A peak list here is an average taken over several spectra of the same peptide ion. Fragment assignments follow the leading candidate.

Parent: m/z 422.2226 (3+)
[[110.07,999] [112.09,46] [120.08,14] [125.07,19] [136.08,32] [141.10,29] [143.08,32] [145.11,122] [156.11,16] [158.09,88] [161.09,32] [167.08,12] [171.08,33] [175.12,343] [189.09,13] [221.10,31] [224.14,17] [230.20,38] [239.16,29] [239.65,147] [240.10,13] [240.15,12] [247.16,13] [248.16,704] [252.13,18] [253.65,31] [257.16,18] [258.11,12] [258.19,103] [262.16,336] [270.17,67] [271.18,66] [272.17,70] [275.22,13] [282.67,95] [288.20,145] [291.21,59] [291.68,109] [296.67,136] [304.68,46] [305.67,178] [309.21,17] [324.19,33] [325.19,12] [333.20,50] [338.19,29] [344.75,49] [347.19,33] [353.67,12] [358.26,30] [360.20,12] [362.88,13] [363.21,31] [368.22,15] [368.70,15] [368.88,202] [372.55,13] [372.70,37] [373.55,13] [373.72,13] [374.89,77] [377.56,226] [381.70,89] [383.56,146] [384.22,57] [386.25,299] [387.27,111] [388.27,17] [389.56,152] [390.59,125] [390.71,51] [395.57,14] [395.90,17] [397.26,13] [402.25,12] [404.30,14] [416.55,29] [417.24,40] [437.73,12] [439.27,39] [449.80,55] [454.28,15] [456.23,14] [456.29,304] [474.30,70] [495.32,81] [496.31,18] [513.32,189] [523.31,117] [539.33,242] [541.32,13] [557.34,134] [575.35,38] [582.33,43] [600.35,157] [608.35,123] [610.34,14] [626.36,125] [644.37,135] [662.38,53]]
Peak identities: 110.07 -> Imm-H, 112.09 -> Imm-R-NH3, 145.11 -> whole tag, 158.09 -> y1-NH3, 175.12 -> y1, 230.20 -> a1, 253.65 -> b3-NH3++, 258.19 -> b1, 262.16 -> b3++, 271.18 -> y2-NH3, 288.20 -> y2, 296.67 -> b4-H2O++, 305.67 -> b4++, 347.19 -> b5-H3PO4++, 358.26 -> a2, 386.25 -> b2, 387.27 -> y3, 388.27 -> y3 13C, 389.56 -> precursor-H3PO4+++, 390.71 -> b6-H3PO4++, 416.55 -> precursor-NH3+++, 456.29 -> y4-H2O, 474.30 -> y4, 495.32 -> a3, 523.31 -> b3, 557.34 -> y5-H3PO4, 610.34 -> b4, 644.37 -> y6-H3PO4
Assignment: [iTRAQ4plex]-LQHST[Phospho]SVLR, tentative, 60%; else [iTRAQ4plex]-LQHSTS[Phospho]VLR, speculative, 25%; else [iTRAQ4plex]-LQHS[Phospho]TSVLR, speculative, 10%
Protein: IQ motif and SEC7 domain-containing protein 1 (Iqsec1, Q8R0S2)
Species: Mus musculus

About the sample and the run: The sample is from Mus musculus. Fragmentation was done with HCD.